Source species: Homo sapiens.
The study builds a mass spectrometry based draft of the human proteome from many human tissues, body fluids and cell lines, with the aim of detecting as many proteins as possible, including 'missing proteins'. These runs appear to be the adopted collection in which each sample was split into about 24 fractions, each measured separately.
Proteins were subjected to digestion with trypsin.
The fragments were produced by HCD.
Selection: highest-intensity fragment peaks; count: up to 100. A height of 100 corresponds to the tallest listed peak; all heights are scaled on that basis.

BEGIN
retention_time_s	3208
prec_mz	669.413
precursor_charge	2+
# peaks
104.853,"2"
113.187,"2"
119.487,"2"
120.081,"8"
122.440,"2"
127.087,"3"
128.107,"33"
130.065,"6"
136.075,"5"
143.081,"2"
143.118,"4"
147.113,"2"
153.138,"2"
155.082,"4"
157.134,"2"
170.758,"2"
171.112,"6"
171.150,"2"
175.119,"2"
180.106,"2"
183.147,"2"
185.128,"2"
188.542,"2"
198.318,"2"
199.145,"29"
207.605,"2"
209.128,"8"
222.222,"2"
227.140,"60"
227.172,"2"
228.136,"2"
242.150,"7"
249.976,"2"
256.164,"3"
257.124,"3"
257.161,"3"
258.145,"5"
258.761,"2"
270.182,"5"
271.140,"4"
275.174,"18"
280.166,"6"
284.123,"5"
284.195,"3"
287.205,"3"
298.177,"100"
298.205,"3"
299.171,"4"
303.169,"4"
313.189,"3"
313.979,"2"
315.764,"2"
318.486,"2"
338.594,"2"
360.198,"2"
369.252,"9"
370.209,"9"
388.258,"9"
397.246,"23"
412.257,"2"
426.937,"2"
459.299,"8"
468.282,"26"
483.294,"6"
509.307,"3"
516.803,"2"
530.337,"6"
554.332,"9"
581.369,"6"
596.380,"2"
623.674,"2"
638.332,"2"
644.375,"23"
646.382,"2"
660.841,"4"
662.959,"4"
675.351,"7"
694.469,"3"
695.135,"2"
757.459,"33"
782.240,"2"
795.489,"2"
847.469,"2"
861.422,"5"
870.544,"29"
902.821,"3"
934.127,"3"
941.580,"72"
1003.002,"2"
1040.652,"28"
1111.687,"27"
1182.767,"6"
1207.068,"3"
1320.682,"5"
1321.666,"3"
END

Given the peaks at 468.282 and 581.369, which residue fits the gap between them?
Subtraction gives 113.087, which matches the residue mass of leucine or isoleucine (L/I) (113.084).

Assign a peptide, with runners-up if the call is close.
(ac)-LAAVALINAAIQK, probability 99%

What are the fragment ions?
128.107	a1
143.081	internal-AA
143.118	internal-AV-CO
147.113	y1
157.134	internal-AL-CO
171.112	internal-AV
185.128	internal-AL
199.145	a2
209.128	b2-H2O
227.140	b2
228.136	internal-IN
242.150	internal-IQ
257.124	internal-NAA
257.161	y2-H2O
258.145	y2-NH3
270.182	a3
275.174	y2
280.166	b3-H2O
298.177	b3
299.171	internal-INA
313.189	internal-AIQ
369.252	a4
370.209	internal-INAA
388.258	y3
397.246	b4
412.257	internal-ALIN
459.299	y4
468.282	b5
530.337	y5
581.369	b6
644.375	y6
757.459	y7
870.544	y8
941.580	y9
1040.652	y10
1111.687	y11

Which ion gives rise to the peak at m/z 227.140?
m/z 227.140 represents b2, namely the first 2 residues (LA), charge 1+.

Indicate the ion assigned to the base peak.
That peak, m/z 298.177, is b3: the first 3 residues (LAA), charge 1+.

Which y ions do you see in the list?
y1, y2, y3, y4, y5, y6, y7, y8, y9, y10 and y11.

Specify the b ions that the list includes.
b2, b3, b4, b5 and b6.